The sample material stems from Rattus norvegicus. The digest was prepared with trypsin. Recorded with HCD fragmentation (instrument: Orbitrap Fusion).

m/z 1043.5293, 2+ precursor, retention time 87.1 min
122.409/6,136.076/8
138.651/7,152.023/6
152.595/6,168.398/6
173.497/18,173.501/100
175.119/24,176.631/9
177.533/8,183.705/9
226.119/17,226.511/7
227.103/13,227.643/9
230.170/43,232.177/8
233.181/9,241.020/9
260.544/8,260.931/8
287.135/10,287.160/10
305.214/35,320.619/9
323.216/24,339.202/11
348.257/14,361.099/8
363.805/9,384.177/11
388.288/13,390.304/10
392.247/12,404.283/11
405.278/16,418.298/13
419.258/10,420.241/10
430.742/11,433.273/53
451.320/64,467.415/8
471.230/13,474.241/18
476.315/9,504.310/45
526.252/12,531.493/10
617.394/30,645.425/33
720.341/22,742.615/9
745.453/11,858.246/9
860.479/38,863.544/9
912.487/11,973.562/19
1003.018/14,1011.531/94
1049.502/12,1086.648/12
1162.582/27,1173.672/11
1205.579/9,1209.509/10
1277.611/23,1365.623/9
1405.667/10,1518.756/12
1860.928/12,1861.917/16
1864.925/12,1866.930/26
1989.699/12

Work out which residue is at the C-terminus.
That is arginine (R).

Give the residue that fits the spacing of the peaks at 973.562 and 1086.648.
The difference is 113.086, which corresponds to leucine or isoleucine (L/I), residue mass 113.084.

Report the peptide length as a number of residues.
Its length is 16 residues.

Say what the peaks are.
{"175.119": "y1 +R", "474.241": "y5", "433.273": "b1 +[TMTpro]-Q", "504.310": "b2 +A", "617.394": "b3 +L", "745.453": "b4 +Q", "860.479": "b5 +D", "973.562": "b6 +L", "1086.648": "b7 +L", "1173.672": "b8 +S", "720.341": "y7-CH4SO", "1049.502": "y10-CH4SO", "1162.582": "y11-CH4SO", "1277.611": "y12-CH4SO", "1405.667": "y13-CH4SO", "1518.756": "y14-CH4SO", "405.278": "a1", "476.315": "a2", "1011.531": "prec-CH4SO^2", "136.076": "Imm-Y", "305.214": "cleaved tag"}

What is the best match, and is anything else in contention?
[TMTpro]-QALQDLLSEYM[Oxidation]GNAGR
Match confidence: 99%

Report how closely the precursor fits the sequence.
The theoretical value, m/z 1043.5315, yields a relative error of -2.2 ppm.

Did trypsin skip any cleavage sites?
No missed sites.

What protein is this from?
Catenin alpha-1 (Ctnna1, Q5U302), residues 358 to 373.